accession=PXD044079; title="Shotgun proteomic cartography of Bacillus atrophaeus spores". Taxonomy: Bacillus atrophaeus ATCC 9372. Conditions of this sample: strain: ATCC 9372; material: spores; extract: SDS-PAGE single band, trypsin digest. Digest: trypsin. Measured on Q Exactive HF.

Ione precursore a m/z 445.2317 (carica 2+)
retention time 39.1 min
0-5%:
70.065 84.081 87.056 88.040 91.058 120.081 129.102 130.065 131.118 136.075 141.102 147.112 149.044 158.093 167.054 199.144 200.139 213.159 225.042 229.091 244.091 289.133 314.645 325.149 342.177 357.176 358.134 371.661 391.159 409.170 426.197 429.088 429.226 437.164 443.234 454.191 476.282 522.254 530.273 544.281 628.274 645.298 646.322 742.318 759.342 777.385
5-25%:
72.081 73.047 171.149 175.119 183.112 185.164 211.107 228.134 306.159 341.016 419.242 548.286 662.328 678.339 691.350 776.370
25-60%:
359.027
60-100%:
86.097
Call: LNNEIMR [99%]
Calculated mass: 888.4487 Da
Mass error: +0.1 ppm
Bonds covered: 6 of 6
Protein: Hydrolase (BATR1942_03085, A0ABN3Z6U3)
Residues: 258-264
Measured neutral mass: 888.449 Da
Residues whose order the peaks leave open: none
What each peak is:
86.10 imm. L/I
662.33 y5
306.16 y2
175.12 y1
419.24 y3
228.13 b2
211.11 b2-NH3
548.29 y4
776.37 y6
200.14 a2
645.30 y5-NH3
759.34 y6-NH3
244.09 internal NE
87.06 imm. N
289.13 y2-NH3
325.15 b3-NH3
342.18 b3
358.13 internal NNE
229.09 internal NN
357.18 internal NEI
454.19 b4-NH3
530.27 y4-H2O
158.09 y1-NH3